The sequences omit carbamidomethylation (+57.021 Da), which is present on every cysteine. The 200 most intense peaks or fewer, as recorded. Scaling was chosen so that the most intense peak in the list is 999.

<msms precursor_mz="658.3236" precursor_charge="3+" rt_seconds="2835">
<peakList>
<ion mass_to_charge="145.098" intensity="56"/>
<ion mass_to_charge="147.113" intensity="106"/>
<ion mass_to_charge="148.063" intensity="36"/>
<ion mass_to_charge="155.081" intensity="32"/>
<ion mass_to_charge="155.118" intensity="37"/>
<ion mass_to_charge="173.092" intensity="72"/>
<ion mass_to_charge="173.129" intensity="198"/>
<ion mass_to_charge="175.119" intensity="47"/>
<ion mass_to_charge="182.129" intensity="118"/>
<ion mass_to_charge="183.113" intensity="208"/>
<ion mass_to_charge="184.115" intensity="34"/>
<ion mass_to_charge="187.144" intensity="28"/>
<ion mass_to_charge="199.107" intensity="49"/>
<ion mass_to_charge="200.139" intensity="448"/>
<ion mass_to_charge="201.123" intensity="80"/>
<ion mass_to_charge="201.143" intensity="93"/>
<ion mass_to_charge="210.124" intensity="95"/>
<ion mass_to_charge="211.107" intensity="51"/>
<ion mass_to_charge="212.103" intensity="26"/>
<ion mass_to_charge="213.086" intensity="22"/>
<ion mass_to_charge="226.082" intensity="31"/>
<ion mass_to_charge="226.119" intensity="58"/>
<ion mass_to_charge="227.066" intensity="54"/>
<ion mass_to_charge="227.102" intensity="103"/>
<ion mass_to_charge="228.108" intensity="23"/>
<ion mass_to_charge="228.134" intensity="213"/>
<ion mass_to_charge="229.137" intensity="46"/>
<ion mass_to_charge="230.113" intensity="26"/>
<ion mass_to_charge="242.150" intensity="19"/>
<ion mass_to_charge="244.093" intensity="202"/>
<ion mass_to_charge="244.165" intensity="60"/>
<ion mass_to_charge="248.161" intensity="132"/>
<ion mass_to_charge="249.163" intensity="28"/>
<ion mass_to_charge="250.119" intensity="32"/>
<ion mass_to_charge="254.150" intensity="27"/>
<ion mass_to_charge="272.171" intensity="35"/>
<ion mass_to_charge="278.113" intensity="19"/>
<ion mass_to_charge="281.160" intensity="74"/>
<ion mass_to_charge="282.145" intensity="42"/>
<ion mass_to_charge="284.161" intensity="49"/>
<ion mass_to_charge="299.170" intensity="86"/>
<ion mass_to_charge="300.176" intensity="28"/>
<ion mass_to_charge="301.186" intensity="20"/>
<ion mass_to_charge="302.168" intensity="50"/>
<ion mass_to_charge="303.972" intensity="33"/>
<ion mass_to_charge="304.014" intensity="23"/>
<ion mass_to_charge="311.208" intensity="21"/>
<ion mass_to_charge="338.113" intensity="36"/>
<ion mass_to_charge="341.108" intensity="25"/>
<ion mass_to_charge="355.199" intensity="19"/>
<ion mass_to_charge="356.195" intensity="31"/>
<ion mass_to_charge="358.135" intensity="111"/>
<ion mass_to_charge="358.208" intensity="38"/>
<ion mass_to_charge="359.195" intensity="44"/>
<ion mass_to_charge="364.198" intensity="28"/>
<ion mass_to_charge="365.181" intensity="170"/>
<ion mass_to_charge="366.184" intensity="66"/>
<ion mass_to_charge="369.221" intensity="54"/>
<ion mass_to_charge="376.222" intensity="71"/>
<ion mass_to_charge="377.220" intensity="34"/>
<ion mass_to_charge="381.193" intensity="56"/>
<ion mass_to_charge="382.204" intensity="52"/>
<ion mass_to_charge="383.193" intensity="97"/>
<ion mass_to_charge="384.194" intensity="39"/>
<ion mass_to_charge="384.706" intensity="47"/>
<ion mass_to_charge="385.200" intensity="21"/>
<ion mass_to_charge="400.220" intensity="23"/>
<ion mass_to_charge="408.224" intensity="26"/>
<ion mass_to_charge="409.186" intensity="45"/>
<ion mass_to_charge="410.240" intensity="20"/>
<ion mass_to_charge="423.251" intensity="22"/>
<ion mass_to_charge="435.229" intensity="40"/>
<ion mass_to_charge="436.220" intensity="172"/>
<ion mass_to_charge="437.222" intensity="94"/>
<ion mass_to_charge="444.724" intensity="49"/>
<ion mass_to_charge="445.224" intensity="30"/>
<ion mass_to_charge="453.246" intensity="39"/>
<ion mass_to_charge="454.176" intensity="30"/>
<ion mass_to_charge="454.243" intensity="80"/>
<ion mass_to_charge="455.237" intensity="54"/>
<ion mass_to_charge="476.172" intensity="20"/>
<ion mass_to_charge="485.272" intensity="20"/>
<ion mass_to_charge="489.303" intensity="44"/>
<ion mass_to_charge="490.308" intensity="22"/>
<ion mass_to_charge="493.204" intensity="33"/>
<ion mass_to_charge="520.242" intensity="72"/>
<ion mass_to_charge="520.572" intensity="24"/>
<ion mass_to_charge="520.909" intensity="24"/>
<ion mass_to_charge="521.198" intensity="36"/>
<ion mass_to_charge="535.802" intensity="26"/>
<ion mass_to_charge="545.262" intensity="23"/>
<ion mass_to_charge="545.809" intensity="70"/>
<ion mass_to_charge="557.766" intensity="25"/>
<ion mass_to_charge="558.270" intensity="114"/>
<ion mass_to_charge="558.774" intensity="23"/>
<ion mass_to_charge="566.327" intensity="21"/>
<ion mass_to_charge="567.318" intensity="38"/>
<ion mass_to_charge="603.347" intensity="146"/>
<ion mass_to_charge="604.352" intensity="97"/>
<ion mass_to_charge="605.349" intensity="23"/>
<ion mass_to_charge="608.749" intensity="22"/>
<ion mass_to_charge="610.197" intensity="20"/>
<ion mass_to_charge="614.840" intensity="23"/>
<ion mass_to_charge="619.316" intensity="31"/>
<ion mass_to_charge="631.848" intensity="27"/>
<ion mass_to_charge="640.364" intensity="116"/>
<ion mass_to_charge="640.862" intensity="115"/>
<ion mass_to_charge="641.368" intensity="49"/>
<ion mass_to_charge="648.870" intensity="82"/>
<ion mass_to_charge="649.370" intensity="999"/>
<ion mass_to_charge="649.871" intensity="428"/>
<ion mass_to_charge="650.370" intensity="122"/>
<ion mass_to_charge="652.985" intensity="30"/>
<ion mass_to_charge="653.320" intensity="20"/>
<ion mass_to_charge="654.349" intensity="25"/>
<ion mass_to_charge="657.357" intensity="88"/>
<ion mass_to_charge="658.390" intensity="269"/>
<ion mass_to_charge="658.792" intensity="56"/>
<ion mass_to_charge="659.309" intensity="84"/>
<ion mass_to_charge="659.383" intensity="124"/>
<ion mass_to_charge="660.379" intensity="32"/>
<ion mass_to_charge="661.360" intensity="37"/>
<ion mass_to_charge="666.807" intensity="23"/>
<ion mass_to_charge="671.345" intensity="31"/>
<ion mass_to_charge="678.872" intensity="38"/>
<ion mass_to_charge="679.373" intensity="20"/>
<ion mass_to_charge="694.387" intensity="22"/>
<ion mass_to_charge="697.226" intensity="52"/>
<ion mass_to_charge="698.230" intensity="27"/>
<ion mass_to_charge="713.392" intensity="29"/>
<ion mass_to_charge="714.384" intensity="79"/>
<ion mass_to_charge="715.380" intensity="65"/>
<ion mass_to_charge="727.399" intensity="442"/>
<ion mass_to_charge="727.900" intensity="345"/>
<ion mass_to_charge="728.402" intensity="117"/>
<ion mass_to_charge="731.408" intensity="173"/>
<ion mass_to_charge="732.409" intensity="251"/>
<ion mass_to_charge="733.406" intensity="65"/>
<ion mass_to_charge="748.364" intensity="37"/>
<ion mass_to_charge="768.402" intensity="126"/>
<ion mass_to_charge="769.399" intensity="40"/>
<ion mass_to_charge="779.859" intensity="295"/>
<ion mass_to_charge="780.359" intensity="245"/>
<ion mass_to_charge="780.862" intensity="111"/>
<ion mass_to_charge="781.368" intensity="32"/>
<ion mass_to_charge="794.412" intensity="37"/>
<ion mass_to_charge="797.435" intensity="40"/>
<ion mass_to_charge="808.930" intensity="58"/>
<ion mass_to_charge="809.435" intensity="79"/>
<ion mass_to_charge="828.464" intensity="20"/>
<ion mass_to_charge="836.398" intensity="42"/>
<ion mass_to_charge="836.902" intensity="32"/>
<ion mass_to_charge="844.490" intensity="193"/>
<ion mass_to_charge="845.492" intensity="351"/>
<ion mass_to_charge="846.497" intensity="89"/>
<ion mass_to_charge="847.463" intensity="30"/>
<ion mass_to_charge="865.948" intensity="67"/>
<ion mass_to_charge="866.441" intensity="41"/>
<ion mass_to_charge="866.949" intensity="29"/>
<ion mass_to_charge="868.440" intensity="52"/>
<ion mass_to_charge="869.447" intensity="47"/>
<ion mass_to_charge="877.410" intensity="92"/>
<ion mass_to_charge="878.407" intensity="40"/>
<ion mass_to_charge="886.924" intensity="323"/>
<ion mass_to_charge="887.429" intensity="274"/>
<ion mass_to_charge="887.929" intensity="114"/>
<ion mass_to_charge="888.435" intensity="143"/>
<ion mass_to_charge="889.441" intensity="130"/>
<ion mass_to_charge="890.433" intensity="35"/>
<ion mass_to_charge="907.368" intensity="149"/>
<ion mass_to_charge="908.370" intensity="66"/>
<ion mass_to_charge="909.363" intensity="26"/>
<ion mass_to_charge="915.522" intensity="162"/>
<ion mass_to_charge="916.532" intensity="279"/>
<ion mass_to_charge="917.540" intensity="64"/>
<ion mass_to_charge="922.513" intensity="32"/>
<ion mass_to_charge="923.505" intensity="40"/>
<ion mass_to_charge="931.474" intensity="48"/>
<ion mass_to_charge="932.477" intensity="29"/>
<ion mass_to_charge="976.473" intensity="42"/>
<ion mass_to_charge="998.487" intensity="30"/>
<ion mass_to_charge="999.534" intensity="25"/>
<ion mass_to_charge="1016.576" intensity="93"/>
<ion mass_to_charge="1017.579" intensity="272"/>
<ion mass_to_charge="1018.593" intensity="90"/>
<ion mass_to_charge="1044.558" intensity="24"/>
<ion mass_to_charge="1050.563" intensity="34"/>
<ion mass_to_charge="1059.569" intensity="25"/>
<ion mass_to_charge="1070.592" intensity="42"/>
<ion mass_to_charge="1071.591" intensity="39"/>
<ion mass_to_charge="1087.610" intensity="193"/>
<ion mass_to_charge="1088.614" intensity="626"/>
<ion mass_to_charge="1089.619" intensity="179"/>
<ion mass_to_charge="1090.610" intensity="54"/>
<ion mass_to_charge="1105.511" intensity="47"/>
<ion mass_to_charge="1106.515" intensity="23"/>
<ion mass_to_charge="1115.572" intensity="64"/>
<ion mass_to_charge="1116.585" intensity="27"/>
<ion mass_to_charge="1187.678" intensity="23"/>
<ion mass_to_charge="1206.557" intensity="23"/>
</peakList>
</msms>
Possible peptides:
1) TVTLPENEDELEGTNRR [good]
PTMs: none
Explained intensity: 14%
Protein match: DNA-directed RNA polymerase II subunit RPB2 (POLR2B, A5PJW8)
Taxon: Bos taurus
Measured neutral mass: 1971.949 Da
Order taken from the database: T1-V2, P5-E6, N7-E8, D9-R16
Marked peaks:
173.129,a2
175.119,y1
183.113,b2-H2O
184.115,b2-H2O 13C
201.123,b2
284.161,b3-H2O
302.168,b3
545.262,y9(2+)
666.807,y11(2+)
779.859,y13(2+)
780.359,y13(2+) 13C
780.862,y13(2+) 13C2
781.368,y13(2+) 13C3
836.398,y14(2+)
836.902,y14(2+) 13C
886.924,y15(2+)
887.429,y15(2+) 13C
887.929,y15(2+) 13C2
888.435,y15(2+) 13C3
Another precursor seems to contribute: QVATALQNLQTK (2+), giving y1 147.113, b2 228.134, y2 248.161, b3 299.170, b4 400.220, y4 489.303, y5 603.347, y6 731.408, y7 844.490, y8 915.522, y9 1016.576, y10 1087.610

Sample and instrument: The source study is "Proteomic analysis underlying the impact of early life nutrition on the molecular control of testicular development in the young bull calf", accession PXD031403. This sample is of Bos taurus origin. Conditions of this sample: material: testes parenchyma. Proteins were proteolysed with trypsin. Spectra were acquired by HCD fragmentation; the instrument was Q Exactive.